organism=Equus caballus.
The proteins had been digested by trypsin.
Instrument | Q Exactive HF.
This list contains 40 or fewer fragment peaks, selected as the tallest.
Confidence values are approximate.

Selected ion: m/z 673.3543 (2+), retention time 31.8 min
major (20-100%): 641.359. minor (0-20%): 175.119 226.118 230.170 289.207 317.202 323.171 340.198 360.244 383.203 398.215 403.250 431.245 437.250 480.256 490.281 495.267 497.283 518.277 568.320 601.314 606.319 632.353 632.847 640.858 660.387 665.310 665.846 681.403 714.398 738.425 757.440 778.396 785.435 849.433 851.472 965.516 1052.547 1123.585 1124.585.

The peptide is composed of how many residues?
The peptide has 10 residues.

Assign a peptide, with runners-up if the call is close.
1. [TMT6plex]-SNSM[Oxidation]LAPPQR | 0.99

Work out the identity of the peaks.
precursor-CH4SO^2 at 641.359, b6-CH4SO at 785.435, y4-NH3 at 480.256, y1 at 175.119, y4 at 497.283, intact tag at 230.170, b5-CH4SO at 714.398, b4-CH4SO at 601.314, a3 at 490.281, b1 at 317.202, b6 at 849.433, y5 at 568.320, a1 at 289.207, y9-CH4SO at 965.516, y3-NH3 at 383.203, b3 at 518.277, b4 at 665.310, y8-CH4SO at 851.472, b2 at 431.245, y6 at 681.403, internal PPQ at 323.171, b5 at 778.396, a2 at 403.250

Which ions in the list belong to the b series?
b1, b2, b3, b4, b5 and b6.